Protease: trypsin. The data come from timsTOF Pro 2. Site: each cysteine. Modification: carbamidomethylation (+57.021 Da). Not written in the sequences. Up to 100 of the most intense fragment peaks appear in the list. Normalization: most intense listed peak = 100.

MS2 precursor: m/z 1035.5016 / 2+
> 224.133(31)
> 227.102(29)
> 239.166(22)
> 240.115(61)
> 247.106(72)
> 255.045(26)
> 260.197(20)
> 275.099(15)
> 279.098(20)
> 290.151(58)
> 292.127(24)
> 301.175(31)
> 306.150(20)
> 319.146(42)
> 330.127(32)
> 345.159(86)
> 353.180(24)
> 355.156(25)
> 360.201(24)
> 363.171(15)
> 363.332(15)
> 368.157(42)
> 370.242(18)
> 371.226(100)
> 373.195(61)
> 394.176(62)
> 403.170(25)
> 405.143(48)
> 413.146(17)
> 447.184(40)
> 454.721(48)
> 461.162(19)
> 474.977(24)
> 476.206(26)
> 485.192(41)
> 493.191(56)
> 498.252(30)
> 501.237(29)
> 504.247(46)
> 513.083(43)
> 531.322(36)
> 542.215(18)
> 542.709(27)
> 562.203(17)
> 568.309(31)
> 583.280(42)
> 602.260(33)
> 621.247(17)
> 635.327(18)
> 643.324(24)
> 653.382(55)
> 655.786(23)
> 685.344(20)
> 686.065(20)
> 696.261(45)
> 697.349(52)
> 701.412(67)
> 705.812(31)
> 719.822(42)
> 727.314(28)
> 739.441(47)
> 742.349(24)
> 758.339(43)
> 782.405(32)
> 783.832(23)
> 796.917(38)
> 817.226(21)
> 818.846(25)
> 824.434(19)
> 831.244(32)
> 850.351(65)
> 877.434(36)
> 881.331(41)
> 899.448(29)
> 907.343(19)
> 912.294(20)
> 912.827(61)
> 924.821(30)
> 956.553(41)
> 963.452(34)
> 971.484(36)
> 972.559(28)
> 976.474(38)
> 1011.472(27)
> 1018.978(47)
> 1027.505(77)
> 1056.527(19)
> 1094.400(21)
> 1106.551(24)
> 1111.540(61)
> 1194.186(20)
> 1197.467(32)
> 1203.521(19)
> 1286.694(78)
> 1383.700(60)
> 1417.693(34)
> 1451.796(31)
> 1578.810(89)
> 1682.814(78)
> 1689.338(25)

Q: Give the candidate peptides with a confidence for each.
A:
* QYAEEYDAQDKELVQLK [secure]

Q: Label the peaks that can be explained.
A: 260.197 [y2+], 972.559 [y8+], 1286.694 [y11+], 1578.810 [y13+], 971.484 [y16++], 292.127 [b2+], 363.171 [b3+], 621.247 [b5+], 370.242 [y3-H2O+], 371.226 [y3-NH3+], 635.327 [y11-NH3++], 275.099 [b2-NH3+], 345.159 [b3-H2O+], 881.331 [b7-H2O+], 783.832 [b13-NH3++]

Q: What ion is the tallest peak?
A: mz=371.226; ion=y3-NH3+; description=the last 3 residues (QLK), charge 1+ after loss of ammonia

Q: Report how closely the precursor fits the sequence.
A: Compared with the calculated m/z (1035.5049), the error amounts to -3.2 ppm.